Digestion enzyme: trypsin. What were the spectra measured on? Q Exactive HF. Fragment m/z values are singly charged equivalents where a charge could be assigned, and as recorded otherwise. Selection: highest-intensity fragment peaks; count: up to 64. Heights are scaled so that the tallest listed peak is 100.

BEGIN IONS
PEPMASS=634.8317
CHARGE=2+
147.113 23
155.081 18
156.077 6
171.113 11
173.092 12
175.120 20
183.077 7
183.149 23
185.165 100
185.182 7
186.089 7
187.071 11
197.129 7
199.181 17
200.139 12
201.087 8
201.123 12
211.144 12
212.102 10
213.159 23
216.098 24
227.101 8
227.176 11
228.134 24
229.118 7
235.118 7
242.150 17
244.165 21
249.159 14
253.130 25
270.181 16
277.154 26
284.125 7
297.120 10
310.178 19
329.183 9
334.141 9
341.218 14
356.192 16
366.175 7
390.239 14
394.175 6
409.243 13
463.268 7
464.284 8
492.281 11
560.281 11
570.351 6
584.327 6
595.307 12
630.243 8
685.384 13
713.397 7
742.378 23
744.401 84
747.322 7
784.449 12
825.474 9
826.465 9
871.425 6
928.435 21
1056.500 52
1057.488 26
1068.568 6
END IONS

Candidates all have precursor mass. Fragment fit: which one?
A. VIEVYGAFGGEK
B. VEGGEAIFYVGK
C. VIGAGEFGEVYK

C, VIGAGEFGEVYK. b and y ions matched to peaks: 3 for A, 2 for B and 11 for C.

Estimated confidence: high
Peaks accounted for:
147.11 y1
310.18 y2
409.24 y3
595.31 y5
742.38 y6
871.43 y7
928.44 y8
1056.50 y10
213.16 b2
270.18 b3
341.22 b4
185.17 a2
186.09 int GAG
242.15 int IGA
334.14 int GEF